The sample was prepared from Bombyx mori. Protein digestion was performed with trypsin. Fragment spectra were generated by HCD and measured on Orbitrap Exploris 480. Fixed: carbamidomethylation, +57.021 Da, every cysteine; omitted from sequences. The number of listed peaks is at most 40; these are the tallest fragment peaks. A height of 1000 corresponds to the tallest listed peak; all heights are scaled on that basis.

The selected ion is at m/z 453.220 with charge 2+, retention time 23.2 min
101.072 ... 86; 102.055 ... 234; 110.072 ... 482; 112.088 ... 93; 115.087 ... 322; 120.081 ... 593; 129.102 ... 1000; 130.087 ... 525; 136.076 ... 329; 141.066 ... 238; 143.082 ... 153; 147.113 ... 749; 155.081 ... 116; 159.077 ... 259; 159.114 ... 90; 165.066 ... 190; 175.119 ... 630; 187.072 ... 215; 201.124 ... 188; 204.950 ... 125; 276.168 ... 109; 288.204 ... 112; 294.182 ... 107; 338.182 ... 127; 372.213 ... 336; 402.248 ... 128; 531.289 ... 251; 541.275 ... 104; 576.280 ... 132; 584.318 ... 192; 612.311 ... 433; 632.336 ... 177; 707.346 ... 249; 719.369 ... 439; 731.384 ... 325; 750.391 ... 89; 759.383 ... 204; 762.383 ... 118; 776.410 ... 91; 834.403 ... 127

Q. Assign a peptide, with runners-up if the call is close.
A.
* ADSTENLR (99%)

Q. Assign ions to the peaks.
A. 175.119 (y1), 288.204 (y2), 402.248 (y3), 531.289 (y4), 632.336 (y5), 719.369 (y6), 834.403 (y7), 187.072 (b2), 159.077 (a2), 102.055 (Imm-E), 112.088 (Imm-R-NH3)

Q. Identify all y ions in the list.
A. y1, y2, y3, y4, y5, y6 and y7.